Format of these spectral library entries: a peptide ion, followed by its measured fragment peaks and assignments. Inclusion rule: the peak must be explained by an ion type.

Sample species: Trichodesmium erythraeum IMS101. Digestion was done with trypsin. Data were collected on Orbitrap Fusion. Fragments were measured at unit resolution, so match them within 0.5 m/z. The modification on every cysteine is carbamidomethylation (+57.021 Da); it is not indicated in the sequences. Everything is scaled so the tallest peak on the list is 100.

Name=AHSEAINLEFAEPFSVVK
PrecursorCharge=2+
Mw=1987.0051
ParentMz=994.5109
(209.04, 63.5) [b2+]
(296.04, 46.9) [b3+]
(407.07, 55.9) [b4-H2O+]
(425.15, 57.0) [b4+]
(468.19, 46.8) [a5+]
(496.09, 100.0) [b5+]
(591.13, 70.9) [b6-H2O+]
(609.22, 58.1) [b6+]
(676.45, 68.6) [y6+]
(836.49, 69.1) [b8+]
(876.41, 45.5) [y8+]
Confidence: confident

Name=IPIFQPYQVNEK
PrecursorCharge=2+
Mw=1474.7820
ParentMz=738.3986
(147.10, 6.4) [y1+]
(183.12, 43.3) [a2+]
(211.13, 43.9) [b2+]
(258.05, 4.4) [y2-H2O+]
(276.09, 18.7) [y2+]
(306.19, 4.4) [b3-H2O+]
(324.16, 8.9) [b3+]
(373.12, 13.1) [y3-NH3+]
(443.16, 8.9) [a4+]
(489.21, 18.4) [y4+]
(571.27, 5.3) [a5+]
(599.24, 16.4) [b5+]
(617.23, 9.5) [y5+]
(618.16, 4.5) [y5+ 13C]
(763.25, 5.6) [y6-NH3+]
(780.28, 7.0) [y6+]
(860.33, 12.0) [y7-NH3+]
(877.32, 100.0) [y7+]
(878.34, 33.0) [y7+ 13C]
(987.35, 9.1) [b8+ or y8-H2O+]
(988.34, 24.0) [y8-NH3+]
(989.34, 7.6) [y8-NH3+ 13C]
(1152.42, 25.7) [y9+]
(1153.46, 13.1) [y9+ 13C]
(1265.52, 8.1) [y10+]
(1266.61, 5.5) [y10+ 13C]
Confidence: confident

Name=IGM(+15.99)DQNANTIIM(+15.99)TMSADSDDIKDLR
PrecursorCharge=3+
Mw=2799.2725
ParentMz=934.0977
(174.98, 27.6) [y1+]
(288.15, 88.1) [y2+]
(481.26, 24.1) [y8++ or b9++]
(561.25, 34.4) [b5+]
(644.32, 63.9) [y5+]
(733.88, 51.3) [y13++]
(759.30, 31.7) [y6+]
(827.70, 52.7) [b15++]
(860.17, 53.1) [b8+]
(944.24, 27.9) [b9-NH3+ or y8-NH3+]
(961.19, 73.7) [b9+ or y8+]
(1056.42, 25.0) [b10-H2O+]
(1147.41, 37.2) [y10+]
(1234.46, 100.0) [y11+]
(1235.39, 46.8) [y11+ 13C]
(1365.70, 36.6) [y12+]
Confidence: probable

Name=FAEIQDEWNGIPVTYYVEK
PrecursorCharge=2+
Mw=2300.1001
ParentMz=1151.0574
(136.05, 12.5) [Y immonium]
(191.04, 20.0) [a2+]
(219.00, 63.8) [b2+]
(258.11, 16.5) [y2-H2O+]
(276.08, 34.2) [y2+]
(348.11, 75.6) [b3+]
(357.14, 19.4) [y3-H2O+]
(375.10, 29.4) [y3+]
(433.22, 18.0) [a4+]
(443.15, 25.2) [b4-H2O+]
(461.13, 47.7) [b4+]
(538.18, 71.8) [y4+]
(539.22, 26.3) [y4+ 13C]
(687.24, 16.8) [b6-NH3+]
(701.28, 22.1) [y5+]
(802.31, 55.1) [y6+]
(998.43, 100.0) [y8+]
(1111.49, 18.3) [y9+]
(1168.52, 17.1) [y10+]
(1169.48, 14.9) [y10+ 13C]
(1282.57, 26.0) [y11+]
(1468.55, 12.4) [y12+]
Confidence: confident

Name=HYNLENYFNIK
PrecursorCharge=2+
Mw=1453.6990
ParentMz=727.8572
(129.03, 39.1) [y1-H2O+]
(136.03, 59.6) [Y immonium]
(147.00, 30.3) [y1+]
(243.14, 17.4) [y2-NH3+]
(260.14, 34.9) [y2+]
(273.05, 100.0) [a2+]
(301.04, 61.2) [b2+]
(357.15, 40.9) [y3-NH3+]
(374.16, 31.0) [y3+]
(397.11, 47.9) [b3-H2O+]
(415.07, 22.1) [b3+]
(521.23, 34.1) [y4+]
(528.18, 24.4) [b4+]
(657.10, 19.7) [b5+]
(771.27, 63.9) [b6+]
(772.19, 39.5) [b6+ 13C]
(781.27, 17.7) [y6-NH3+]
(798.30, 42.6) [y6+]
(906.32, 23.4) [a7+]
(917.26, 22.1) [b7-NH3+]
(927.36, 35.0) [y7+]
(934.29, 45.8) [b7+]
(935.31, 20.1) [b7+ 13C]
(1081.29, 18.8) [b8+]
(1154.46, 41.3) [y9+]
(1155.44, 18.3) [y9+ 13C]
(1317.58, 22.6) [y10+]
Confidence: confident